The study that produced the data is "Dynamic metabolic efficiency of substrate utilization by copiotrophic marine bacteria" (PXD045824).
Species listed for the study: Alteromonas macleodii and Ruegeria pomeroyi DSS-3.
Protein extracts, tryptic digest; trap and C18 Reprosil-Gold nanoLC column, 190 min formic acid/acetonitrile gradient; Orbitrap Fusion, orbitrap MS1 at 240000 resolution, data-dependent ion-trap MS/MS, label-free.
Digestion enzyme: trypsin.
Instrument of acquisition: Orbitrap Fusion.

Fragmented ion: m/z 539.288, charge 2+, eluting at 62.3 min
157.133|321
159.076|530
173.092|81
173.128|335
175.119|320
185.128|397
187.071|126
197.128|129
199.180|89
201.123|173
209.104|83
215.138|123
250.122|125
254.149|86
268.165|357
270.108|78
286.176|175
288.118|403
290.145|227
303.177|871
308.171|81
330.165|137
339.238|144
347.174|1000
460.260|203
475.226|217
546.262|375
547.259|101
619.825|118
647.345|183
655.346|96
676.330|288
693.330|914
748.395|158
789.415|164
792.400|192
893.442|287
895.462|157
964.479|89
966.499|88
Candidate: LATVFAGDQR (0.99)
Molecular formula: C47H76N14O15
Source protein: Transcriptional regulator, LacI family (SPOA0259, Q5LKX0)
Organism: Ruegeria pomeroyi
Observed mass: 1076.561 Da
Peak labels: 693.330 y6, 303.177 y2, 185.128 b2, 546.262 y5, 268.165 b3-H2O, 173.128 int. TV-CO, 157.133 a2, 175.119 y1, 893.442 y8, 475.226 y4, 792.400 y7, 286.176 b3, 201.123 int. TV, 964.479 y9, 173.092 int. AT